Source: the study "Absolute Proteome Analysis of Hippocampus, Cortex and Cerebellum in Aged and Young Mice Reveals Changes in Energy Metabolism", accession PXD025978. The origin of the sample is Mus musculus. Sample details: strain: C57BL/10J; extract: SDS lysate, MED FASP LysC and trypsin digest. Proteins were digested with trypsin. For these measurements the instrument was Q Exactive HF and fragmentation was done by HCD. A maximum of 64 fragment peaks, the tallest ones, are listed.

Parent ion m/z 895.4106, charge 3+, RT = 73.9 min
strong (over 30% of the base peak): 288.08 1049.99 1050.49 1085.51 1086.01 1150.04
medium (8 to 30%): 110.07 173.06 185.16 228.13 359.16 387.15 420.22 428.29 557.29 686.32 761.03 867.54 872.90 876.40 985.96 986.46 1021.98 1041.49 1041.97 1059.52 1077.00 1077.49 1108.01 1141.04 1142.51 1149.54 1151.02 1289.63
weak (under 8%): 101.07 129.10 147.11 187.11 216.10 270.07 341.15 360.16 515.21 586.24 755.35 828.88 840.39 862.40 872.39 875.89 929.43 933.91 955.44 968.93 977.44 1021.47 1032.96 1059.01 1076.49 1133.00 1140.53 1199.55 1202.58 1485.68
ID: DGDVQAGANLSFNRQFYDEHWSK 99%
PTMs: none
Chemical formula: C118H166N34O39
Precursor error: +1.8 ppm
Protein: Cytoplasmic dynein 1 intermediate chain 1 (Dync1i1, O88485)
Order not shown by the fragments: D1-G2, N9-L10, N13-D18, W21-S22
Ion assignments: 147.11 [y1]; 420.22 [y3]; 557.29 [y4]; 686.32 [y5]; 755.35 [y11²⁺]; 828.88 [y12²⁺]; 872.39 [y13²⁺]; 985.96 [y15²⁺]; 1021.47 [y16²⁺]; 1049.99 [y17²⁺]; 1085.51 [y18²⁺]; 1149.54 [y19²⁺]; 173.06 [b2]; 288.08 [b3]; 387.15 [b4]; 515.21 [b5]; 586.24 [b6]; 1133.00 [b20²⁺]; 129.10 [y1-H2O]; 977.44 [y15-NH3²⁺]; 1041.49 [y17-NH3²⁺]; 1076.49 [y18-H2O²⁺]; 1077.00 [y18-NH3²⁺]; 1140.53 [y19-H2O²⁺]; 1141.04 [y19-NH3²⁺]; 270.07 [b3-H2O]; 933.91 [b17-NH3²⁺]; 359.16 [a4]; 228.13 [internal VQ]; 101.07 [imm. Q]; 110.07 [imm. H]; 986.46 [y15²⁺ 13C]; 1050.49 [y17²⁺ 13C]; 1086.01 [y18²⁺ 13C]; 1150.04 [y19²⁺ 13C]